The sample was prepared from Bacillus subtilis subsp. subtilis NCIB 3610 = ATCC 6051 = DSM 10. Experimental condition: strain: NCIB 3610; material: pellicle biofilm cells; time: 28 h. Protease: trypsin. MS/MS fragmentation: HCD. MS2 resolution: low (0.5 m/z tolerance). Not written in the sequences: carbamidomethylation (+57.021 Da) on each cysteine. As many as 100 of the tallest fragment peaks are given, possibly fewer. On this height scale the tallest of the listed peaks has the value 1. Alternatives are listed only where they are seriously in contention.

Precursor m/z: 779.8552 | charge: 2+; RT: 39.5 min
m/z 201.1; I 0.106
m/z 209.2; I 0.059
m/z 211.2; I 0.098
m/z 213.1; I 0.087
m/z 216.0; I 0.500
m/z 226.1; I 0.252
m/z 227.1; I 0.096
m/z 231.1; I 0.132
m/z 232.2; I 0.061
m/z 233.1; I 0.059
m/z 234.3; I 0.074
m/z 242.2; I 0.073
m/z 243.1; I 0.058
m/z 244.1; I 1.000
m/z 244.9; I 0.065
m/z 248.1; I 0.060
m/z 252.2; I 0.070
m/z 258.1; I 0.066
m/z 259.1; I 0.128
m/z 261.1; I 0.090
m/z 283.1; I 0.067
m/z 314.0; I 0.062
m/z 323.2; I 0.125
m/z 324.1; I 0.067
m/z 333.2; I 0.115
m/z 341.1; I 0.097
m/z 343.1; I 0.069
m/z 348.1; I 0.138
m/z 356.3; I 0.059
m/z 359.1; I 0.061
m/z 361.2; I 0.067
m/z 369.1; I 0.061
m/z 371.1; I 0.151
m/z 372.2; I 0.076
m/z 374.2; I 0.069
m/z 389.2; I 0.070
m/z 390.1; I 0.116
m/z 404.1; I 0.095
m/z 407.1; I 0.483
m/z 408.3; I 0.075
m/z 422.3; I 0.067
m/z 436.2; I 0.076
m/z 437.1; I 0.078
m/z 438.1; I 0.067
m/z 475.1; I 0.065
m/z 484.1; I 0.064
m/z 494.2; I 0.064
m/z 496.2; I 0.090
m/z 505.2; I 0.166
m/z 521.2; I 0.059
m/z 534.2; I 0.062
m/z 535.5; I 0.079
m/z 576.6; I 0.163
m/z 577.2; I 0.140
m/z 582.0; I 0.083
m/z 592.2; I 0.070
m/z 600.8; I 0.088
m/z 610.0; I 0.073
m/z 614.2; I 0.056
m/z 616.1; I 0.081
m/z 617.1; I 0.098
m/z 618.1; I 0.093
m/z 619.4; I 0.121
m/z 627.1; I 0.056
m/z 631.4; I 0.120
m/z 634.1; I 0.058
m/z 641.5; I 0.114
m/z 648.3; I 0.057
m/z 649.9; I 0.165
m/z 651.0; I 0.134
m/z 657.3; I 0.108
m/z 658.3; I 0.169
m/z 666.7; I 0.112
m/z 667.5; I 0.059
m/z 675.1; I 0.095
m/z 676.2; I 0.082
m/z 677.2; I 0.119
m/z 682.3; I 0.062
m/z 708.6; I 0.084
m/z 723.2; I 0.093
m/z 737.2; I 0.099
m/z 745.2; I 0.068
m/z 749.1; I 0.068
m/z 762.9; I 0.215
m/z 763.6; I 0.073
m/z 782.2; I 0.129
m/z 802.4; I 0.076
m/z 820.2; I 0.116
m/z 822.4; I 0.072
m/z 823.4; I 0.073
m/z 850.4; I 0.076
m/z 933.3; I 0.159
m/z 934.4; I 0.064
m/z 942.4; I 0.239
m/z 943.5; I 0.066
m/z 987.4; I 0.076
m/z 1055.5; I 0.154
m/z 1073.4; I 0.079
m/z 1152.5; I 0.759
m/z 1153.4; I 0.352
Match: NEYPLCYNTAWK
Confidence: 0.99
Modifications: only the fixed ones; Molecular formula: C71H99N17O21S; Mass error: +2.3 ppm; Source protein: PtsGHI operon antiterminator (glcT, O31691); Taxon: Bacillus subtilis
Fragment ions: 244.1 (b2); 1152.5 (y9); 216.0 (a2); 407.1 (b3); 1153.4 (y9 iso1); 226.1 (b2-H2O); 942.4 (y7); 658.3 (y10²⁺); 505.2 (y4); 1055.5 (y8); 619.4 (y5); 390.1 (b3-NH3); 333.2 (y2); 404.1 (y3); 408.3 (b3 iso1); 389.2 (b3-H2O); 943.5 (y7 iso1)